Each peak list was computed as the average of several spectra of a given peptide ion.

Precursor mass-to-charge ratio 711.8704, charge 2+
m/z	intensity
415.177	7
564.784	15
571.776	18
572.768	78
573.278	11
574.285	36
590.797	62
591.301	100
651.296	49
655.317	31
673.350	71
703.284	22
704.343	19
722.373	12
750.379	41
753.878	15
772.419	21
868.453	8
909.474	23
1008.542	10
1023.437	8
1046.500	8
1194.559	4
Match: LEN[Deamidated]GVHVVSGTPGR - 99%
Bond coverage: 7 of 13
Fragment annotation:
m/z 574.285: y6
m/z 673.350: y7
m/z 772.419: y8
m/z 909.474: y9
m/z 1008.542: y10
m/z 590.797: y12++
m/z 655.317: y13++
m/z 415.177: b4
m/z 651.296: b6

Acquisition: Material from Zea mays was analysed. Ion dissociation was performed by CID.